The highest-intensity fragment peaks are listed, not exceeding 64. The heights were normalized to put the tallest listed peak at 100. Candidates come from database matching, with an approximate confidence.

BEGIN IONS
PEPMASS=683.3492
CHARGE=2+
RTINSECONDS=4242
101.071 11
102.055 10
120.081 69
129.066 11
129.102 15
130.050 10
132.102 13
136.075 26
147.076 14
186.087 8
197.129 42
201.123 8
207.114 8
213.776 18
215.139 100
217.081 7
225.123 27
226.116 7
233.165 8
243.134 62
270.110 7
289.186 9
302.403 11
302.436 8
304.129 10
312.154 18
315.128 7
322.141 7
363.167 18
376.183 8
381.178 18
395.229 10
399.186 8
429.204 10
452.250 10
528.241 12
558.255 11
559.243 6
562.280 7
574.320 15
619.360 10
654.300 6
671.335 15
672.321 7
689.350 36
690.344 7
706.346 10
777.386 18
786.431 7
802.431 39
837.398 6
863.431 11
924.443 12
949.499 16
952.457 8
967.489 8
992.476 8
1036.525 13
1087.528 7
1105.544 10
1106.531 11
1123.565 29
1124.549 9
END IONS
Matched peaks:
101.07: Imm-Q
102.06: a_1
120.08: Imm-F
132.10: y_1
186.09: internal-GQ
201.12: internal-LS
215.14: a_2
225.12: b_2-H2O
243.13: b_2
304.13: internal-SSF-H2O
312.15: b_3-H2O
315.13: internal-GQE
322.14: internal-SSF
399.19: b_4-H2O
562.28: y_10^2
574.32: y_5
671.34: y_6-H2O
672.32: y_6-NH3
689.35: y_6
802.43: y_7
949.50: y_8
1036.53: y_9
1105.54: b_10
1106.53: y_10-NH3
1123.57: y_10
Leading candidate: ELSSFIDKGQEL [99%]
Mods: none
Chemical formula: C60H96N14O22
Monoisotopic mass: 1364.6824 Da
Precursor mass error: +1.1 ppm
Bond coverage: 8 of 11
Protein: Vitamin D-binding protein (GC, P02774)
Residues: 395-406
Protein's organism: Homo sapiens
Observed mass: 1364.684 Da
Cleavage: one end was not made by the enzyme
Order not shown by the fragments: E1-L2, K8-Q10

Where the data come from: Organism(s): Homo sapiens. Conditions of this sample: material: synovial fluid; clinical group: knee osteoarthritis. Proteolysis: trypsin. The instrument in this experiment was Q Exactive HF-X; ions were fragmented by HCD.